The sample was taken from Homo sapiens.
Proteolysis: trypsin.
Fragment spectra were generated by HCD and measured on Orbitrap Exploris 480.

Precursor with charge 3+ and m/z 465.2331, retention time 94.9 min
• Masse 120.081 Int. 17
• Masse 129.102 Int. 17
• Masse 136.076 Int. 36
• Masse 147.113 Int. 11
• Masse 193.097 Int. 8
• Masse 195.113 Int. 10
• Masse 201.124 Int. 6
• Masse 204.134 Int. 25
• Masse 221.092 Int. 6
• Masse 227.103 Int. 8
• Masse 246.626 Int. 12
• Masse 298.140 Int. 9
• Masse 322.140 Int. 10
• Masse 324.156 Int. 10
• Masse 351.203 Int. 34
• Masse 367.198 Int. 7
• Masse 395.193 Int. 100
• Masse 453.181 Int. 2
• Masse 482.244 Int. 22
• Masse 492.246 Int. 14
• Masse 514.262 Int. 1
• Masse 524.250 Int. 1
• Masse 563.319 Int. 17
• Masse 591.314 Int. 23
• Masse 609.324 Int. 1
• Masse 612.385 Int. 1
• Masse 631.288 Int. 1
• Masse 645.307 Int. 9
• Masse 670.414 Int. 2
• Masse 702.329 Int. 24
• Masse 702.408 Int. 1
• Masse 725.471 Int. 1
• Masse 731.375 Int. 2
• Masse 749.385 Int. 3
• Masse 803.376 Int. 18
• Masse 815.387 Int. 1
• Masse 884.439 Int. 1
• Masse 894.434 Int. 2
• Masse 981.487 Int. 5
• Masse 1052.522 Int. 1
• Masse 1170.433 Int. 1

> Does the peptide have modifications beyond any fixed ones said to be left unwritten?
None.

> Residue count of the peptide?
Number of residues: 13.

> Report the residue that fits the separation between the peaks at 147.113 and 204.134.
Gap 57.021: glycine (G), residue mass 57.021.

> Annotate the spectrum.
b4 at 395.193, imm Y at 136.076, y3 at 351.203, y2 at 204.134, y6 at 702.329, b6 at 591.314, y4 at 482.244, y7 at 803.376, y1-H2O at 129.102, imm F at 120.081, a6 at 563.319, b5 at 492.246, y1 at 147.113, b3 at 324.156, internal-TGY at 322.140, b2 at 195.113, internal-PEA at 298.140, y5 at 645.307, internal-GY-CO at 193.097, internal-PE at 227.103, a4 at 367.198, internal-VT at 201.124, internal-GY at 221.092, y9-H2O at 981.487, b8 at 749.385, internal-TGYM at 453.181, b9-H2O at 894.434, b8-H2O at 731.375, y10-H2O at 1052.522, y8-H2O at 884.439

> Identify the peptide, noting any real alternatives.
#1 PPEAPVTGYMFGK | 0.99

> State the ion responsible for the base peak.
m/z 395.193: b4, the first 4 residues (PPEA), charge 1+.

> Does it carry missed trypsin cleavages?
Count: 0.

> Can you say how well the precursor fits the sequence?
The error is +1.9 ppm, given a calculated m/z of 465.2322.

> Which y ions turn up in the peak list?
y1, y2, y3, y4, y5, y6 and y7.